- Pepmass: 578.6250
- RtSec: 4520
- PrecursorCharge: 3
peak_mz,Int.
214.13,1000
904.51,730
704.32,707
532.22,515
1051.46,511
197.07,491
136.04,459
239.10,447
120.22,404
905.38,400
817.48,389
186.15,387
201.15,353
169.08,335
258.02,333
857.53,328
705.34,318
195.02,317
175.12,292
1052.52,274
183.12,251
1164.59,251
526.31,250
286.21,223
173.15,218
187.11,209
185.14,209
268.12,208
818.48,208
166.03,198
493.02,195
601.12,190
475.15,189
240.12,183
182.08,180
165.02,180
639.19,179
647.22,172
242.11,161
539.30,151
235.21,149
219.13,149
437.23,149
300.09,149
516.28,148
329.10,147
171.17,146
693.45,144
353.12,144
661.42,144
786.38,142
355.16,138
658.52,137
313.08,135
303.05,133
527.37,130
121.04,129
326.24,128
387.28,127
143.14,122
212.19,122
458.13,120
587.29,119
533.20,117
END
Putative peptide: VNVEGALFSLGDGHYR 99%
Modifications: none
Elemental formula: C77H116N22O24
Theoretical neutral mass: 1732.8533 Da
Precursor error: -0.1 ppm
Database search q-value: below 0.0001
Taxon: Mycolicibacterium smegmatis
Order not shown by the fragments: V1-N2, E4-A6, H14-Y15
Fragment ions:
mz,ion
175.12,y1
475.15,y3
532.22,y4
647.22,y5
704.32,y6
817.48,y7
904.51,y8
1051.46,y9
526.31,y9(2+)
1164.59,y10
214.13,b2
313.08,b3
516.28,b10(2+)
197.07,b2-17
186.15,a2
120.22,imm F
136.04,imm Y
533.20,y4 M+1
705.34,y6 M+1
818.48,y7 M+1
905.38,y8 M+1
1052.52,y9 M+1

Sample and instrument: Source organism: Mycolicibacterium smegmatis. Experimental condition: material: whole cells; medium: Middlebrook 7H9; time: mid-exponential phase (OD600 0.8); genotype: nagA deletion mutant. Proteolysis was carried out with trypsin. Data were collected on Orbitrap Fusion. The fragment scans are low resolution (about ±0.5 m/z).